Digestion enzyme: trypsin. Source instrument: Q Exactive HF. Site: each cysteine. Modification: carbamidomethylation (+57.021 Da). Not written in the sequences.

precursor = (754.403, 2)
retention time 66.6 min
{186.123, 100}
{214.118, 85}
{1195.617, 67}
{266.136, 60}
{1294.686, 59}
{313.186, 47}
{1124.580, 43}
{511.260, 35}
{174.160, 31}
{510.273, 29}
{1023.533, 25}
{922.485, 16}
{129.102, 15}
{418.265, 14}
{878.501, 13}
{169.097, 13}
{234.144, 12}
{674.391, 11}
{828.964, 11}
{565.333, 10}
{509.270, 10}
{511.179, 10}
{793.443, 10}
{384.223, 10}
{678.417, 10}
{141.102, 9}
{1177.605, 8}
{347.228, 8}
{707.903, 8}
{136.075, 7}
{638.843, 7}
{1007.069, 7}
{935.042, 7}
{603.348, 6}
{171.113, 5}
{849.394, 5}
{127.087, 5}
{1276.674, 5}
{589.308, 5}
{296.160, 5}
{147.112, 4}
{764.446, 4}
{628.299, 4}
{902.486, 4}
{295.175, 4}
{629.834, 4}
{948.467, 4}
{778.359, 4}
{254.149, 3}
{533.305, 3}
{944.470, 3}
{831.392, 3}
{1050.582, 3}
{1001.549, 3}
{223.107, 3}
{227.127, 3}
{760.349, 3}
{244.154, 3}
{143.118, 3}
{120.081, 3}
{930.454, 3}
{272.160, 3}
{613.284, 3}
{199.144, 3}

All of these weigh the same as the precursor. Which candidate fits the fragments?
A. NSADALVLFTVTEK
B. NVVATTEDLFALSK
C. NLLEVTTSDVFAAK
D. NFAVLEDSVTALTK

B, NVVATTEDLFALSK.

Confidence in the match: 0.99
Assigned peaks: a2 (186.123); b2 (214.118); y11 (1195.617); y12 (1294.686); b3 (313.186); y10 (1124.580); y9 (1023.533); y8 (922.485); y1-H2O (129.102); y4 (418.265); y2 (234.144); y5 (565.333); y7 (793.443); b4 (384.223); y6 (678.417); y11-H2O (1177.605); y3 (347.228); y12-H2O++ (638.843); internal VA (171.113); y12-H2O (1276.674); y11-H2O++ (589.308); b3-NH3 (296.160); y1 (147.112); b3-H2O (295.175); internal VAT-H2O (254.149); internal VA-CO (143.118); imm F (120.081); internal VAT (272.160); internal VV (199.144)